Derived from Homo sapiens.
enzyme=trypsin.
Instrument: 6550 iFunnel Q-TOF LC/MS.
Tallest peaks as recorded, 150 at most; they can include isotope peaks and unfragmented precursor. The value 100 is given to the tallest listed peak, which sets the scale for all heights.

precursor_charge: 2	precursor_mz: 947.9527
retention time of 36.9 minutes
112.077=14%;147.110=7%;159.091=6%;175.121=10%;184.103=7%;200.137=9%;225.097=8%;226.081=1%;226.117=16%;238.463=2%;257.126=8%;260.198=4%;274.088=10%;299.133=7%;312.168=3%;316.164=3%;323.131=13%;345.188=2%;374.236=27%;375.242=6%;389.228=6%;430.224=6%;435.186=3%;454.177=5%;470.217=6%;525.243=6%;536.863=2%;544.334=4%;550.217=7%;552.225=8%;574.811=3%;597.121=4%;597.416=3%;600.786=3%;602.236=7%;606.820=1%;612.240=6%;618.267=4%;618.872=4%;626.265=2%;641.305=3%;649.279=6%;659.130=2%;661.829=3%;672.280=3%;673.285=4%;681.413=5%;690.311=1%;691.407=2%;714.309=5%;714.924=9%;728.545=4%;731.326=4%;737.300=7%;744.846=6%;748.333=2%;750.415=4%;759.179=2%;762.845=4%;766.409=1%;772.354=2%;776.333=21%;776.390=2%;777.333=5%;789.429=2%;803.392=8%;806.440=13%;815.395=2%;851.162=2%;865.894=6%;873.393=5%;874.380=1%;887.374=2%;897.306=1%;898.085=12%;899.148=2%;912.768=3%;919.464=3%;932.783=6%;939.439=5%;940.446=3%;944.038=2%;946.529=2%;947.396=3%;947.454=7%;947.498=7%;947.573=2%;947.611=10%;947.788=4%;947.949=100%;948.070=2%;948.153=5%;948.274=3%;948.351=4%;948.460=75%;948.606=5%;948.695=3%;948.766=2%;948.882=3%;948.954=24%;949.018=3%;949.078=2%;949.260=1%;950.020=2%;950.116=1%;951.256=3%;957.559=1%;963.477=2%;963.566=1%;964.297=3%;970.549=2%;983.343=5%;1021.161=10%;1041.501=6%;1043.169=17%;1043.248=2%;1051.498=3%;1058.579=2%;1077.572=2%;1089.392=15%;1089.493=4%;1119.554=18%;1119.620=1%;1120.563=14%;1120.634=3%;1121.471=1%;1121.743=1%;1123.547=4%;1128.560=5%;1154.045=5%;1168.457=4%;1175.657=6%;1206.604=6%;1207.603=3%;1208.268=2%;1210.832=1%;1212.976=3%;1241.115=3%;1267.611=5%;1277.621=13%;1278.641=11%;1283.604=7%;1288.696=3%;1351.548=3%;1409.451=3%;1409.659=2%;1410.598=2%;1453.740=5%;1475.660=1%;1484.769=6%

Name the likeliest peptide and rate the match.
GPAFNMASPESDFGINLK, 99%

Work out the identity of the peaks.
  147.110 y1
  226.117 b3
  260.198 y2
  316.164 internal-PAF
  374.236 y3
  375.242 y3 iso1
  544.334 y5
  618.267 b6
  672.280 b7-NH3
  691.407 y6
  776.333 b8
  777.333 b8 iso1
  806.440 y7
  873.393 b9
  939.439 precursor-NH3^2+
  947.949 precursor^2+
  1119.554 y10
  1120.563 y10 iso1
  1206.604 y11
  1207.603 y11 iso1
  1277.621 y12
  1351.548 b13

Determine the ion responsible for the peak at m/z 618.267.
The annotation at m/z 618.267 is b6, which stands for the first 6 residues (GPAFNM), charge 1+.

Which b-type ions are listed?
b3, b6, b8, b9 and b13.

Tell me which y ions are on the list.
y1, y2, y3, y5, y6, y7, y10, y11 and y12.

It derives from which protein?
Neuroblast differentiation-associated protein AHNAK (AHNAK, Q09666), residues 5545 to 5562.